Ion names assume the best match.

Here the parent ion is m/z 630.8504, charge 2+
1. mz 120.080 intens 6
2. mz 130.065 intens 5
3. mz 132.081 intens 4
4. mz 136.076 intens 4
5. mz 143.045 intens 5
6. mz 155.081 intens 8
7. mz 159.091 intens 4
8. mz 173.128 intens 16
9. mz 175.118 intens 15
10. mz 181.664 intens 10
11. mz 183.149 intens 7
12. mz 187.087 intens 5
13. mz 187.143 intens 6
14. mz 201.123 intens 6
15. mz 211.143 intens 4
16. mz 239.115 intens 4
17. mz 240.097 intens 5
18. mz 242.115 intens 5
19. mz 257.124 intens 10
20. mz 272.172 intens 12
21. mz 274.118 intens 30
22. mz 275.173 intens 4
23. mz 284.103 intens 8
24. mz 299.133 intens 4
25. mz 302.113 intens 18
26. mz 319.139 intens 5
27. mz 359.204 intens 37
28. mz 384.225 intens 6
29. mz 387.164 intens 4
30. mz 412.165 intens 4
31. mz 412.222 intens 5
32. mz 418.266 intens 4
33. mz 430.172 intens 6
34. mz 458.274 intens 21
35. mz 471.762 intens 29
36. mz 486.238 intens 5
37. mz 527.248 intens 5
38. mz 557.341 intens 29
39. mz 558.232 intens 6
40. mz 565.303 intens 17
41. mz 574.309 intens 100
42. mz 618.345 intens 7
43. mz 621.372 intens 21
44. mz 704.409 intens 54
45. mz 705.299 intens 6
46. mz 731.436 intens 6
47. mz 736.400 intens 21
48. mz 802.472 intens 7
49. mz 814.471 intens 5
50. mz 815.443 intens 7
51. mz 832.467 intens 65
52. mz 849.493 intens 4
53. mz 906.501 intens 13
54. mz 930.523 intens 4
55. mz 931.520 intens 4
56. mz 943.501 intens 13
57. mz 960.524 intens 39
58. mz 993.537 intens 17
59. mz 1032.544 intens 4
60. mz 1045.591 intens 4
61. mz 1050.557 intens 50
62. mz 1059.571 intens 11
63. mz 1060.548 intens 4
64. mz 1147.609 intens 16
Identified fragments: y1 +R 175.118 | y5 621.372 | y6 +D 736.400 | y7 +I 849.493 | y8 +G 906.501 | y9 +S 993.537 | y10 +G 1050.557 | y11 +P 1147.609 | y11^2 574.309 | b2 +IP 211.143 | b5 +GSG 412.222 | y10-18 1032.544 | y11-18^2 565.303 | a2 183.149 | a5 384.225 | internal PG 155.081 | internal PGS 242.115 | internal PGSG 299.133 | internal PGSGID 527.248 | imm(Y) 136.076
Match: IPGSGIDYGLLR
Conf.: 99%
Modifications: none
Formula: C57H93N15O17
Theoretical neutral mass: 1259.6874 Da
Error: -0.9 ppm
Share of listed intensity explained: 37%
Bonds covered: 8 of 11
Source protein: Peptide synthetase MbtF (Peptide synthase) (mbtF, O05819)
Residues: 1346-1357
Organism: Mycobacterium tuberculosis
Order not fixed by the main ion series: Y8-L11
Probably co-isolated: DWQQFVVSPR, charge 2, m/z 631.32; its peaks: y2 272.172 | b2 302.113 | y3 359.204 | b3 430.172 | y4 458.274 | y5 557.341 | b4 558.232 | y6 704.409 | b5 705.299 | y7 832.467 | y8 960.524

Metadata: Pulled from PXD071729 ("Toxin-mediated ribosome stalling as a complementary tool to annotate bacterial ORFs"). The sample analysed here came from Mycobacterium tuberculosis H37Rv. Digest: trypsin. Mass spectrometer used: Orbitrap Eclipse.